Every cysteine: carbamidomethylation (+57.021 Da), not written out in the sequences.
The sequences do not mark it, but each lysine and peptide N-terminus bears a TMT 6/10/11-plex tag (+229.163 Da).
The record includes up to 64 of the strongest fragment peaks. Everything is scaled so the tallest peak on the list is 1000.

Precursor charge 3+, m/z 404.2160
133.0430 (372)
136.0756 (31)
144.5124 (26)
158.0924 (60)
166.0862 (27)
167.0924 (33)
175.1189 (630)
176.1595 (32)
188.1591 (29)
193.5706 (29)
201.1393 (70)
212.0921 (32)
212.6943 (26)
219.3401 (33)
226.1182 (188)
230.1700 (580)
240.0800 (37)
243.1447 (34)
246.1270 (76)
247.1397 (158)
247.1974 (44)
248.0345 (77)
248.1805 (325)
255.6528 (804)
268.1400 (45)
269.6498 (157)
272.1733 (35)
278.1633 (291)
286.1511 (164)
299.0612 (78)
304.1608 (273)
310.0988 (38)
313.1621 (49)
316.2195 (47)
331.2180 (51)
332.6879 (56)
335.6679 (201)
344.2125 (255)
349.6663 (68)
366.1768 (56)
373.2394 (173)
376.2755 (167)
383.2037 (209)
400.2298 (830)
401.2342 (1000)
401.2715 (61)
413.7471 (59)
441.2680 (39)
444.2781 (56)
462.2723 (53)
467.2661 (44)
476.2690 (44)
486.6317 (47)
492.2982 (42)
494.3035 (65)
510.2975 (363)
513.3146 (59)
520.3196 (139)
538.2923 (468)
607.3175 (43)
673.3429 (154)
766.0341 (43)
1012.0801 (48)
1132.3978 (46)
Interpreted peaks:
175.1189 y1 +R
400.2298 y3 +PQ
513.3146 y4 +I
673.3429 y5 +C
344.2125 b1 +N
401.2342 b2 +G
538.2923 b3 +H
269.6498 b3^2+
349.6663 b4^2+ +C
158.0924 y1-NH3
286.1511 y2-NH3
383.2037 y3-NH3
316.2195 a1
373.2394 a2
510.2975 a3
226.1182 int(PQ)
133.0430 Imm-C(cam)
230.1700 tag ion
Sequence: NGHCIPQR
How sure: 0.99
Mods: only the fixed ones | Formula: C47[13C]4H84N17[15N]O14S | Calculated mass: 1209.6240 Da | Precursor mass error: +1.8 ppm | Intensity explained: 59% | Bond coverage: 6 of 7 | Protein: Sortilin-related receptor (SORL1, Q92673) | Residues: 1208-1215 | Residues the ladder does not order: P6-Q7

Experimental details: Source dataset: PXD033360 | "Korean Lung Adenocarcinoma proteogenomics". Sample source (organism): Homo sapiens. Sample conditions: material: lung tissue; clinical group: never-smoker lung adenocarcinoma without EGFR or ALK alteration; extract: tryptic peptides, high-pH reversed-phase fraction, global proteome; fraction: 24. The proteins underwent trypsin digestion. Instrument used: Q Exactive. Fragmentation used: HCD.